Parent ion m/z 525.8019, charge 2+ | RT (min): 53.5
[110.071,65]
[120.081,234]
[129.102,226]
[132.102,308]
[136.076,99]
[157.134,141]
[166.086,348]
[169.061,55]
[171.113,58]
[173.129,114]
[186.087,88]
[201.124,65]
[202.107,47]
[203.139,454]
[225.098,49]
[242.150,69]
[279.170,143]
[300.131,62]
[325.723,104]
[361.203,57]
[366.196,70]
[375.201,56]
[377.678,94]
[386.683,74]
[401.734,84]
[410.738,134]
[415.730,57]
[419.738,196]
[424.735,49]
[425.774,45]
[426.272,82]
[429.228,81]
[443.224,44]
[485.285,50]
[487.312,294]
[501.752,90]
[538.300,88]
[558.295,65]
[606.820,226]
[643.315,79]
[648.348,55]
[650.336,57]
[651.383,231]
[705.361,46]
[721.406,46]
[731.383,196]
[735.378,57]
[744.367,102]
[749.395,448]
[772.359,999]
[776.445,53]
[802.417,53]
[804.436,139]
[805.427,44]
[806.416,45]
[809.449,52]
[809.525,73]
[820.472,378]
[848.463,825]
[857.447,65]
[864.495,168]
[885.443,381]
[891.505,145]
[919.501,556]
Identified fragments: 132.102 (y1 +I), 203.139 (y2 +A), 809.449 (y7), 242.150 (b2 +LQ), 485.285 (b4 +RS), 648.348 (b5 +Y), 749.395 (b6 +T), 375.201 (b6²⁺), 848.463 (b7 +V), 424.735 (b7²⁺), 919.501 (b8 +A), 731.383 (b6-H2O), 366.196 (b6-H2O²⁺), 415.730 (b7-H2O²⁺), 820.472 (a7), 891.505 (a8), 136.076 (immonium Y)
Proposed peptide: LQRSYTVAI, probability 99%
Modified residues: none
Formula: C47H79N13O14
Calculated monoisotopic mass: 1049.5869 Da
Matched intensity: 39%
Cleavages seen: 6 of 8
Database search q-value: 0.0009
Species: Homo sapiens
Precursor neutral mass: 1049.589 Da
Order taken from the database: L1-Q2, R3-S4

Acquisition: The sample derives from Homo sapiens. Experimental condition: extract: HLA-I bound peptides (immunoprecipitation). Protease digestion: not performed. The spectra come from Orbitrap Fusion Lumos, and fragmentation was by HCD.